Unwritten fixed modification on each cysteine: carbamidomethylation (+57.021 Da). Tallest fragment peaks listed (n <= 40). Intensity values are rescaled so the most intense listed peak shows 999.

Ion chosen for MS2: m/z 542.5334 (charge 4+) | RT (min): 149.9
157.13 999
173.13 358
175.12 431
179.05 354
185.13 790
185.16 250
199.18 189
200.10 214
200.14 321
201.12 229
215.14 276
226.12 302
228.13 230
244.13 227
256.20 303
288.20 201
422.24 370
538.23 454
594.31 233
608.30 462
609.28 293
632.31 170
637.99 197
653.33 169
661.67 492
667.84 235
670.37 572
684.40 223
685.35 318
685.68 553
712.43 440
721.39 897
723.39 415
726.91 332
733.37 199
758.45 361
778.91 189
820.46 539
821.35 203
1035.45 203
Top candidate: IAAGSGHQPADVDKVLADFQK 90%
Precursor mass error: -1.1 ppm; Bonds covered: 8 of 20; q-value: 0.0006; Residues whose order the peaks leave open: G4-Q8, P9-K14, A17-D18, F19-K21
Ions assigned: {"157.13": "a2", "721.39": "y6", "185.13": "b2", "685.68": "y20+++ isotope", "820.46": "y7", "661.67": "y19+++", "608.30": "y5", "723.39": "y13++", "422.24": "y3", "685.35": "y20+++", "226.12": "QP internal", "244.13": "DK internal", "200.10": "AAG internal", "637.99": "y18+++", "778.91": "y14-NH3++"}

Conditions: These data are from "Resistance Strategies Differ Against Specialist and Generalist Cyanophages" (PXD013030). The protein sample was treated with trypsin for digestion. Mass spectrometer Q Exactive, fragmentation HCD.